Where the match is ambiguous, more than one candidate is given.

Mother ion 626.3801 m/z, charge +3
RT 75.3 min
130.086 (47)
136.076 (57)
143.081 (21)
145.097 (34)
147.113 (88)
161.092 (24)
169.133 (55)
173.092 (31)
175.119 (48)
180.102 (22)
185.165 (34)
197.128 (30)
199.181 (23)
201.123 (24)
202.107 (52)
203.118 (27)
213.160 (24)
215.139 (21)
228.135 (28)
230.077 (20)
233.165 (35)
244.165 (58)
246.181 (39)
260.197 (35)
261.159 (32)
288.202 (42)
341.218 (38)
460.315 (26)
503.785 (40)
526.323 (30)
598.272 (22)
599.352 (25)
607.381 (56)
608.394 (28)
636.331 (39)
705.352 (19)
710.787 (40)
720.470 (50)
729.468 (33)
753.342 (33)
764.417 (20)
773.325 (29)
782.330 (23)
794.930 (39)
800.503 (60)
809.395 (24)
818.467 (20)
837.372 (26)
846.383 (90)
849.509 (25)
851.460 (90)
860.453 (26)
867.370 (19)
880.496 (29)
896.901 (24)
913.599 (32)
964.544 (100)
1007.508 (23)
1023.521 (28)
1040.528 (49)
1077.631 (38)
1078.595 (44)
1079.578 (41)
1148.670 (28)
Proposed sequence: KFLLNLAIISKFNEVK - 99%
Modifications: none
Molecular formula: C90H149N21O22
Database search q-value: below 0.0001
Protein match: Long-chain-fatty-acid--CoA ligase 5 (Acsl5, Q8JZR0)
Precursor neutral mass: 1876.118 Da
Residues the ladder does not order: K1-L6, F12-E14
Fragment annotation:
130.086 y1-NH3
147.113 y1
246.181 y2
341.218 LLN internal
599.352 b5-NH3
636.331 y5
729.468 b6
764.417 y6
800.503 b7
851.460 y7
913.599 b8
964.544 y8
1077.631 y9
1148.670 y10
Probably co-isolated: ATNDEIFSILK (2+), giving b2 173.092, y2 260.197, y4 460.315, y5 607.381, y6 720.470, y7 849.509

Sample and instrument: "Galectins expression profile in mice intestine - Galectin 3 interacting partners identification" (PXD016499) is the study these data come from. Source species: Mus musculus. Conditions of this sample: strain: C57BL/6; material: jejunum enterocytes. Digestion: trypsin. The spectra were recorded with HCD fragmentation.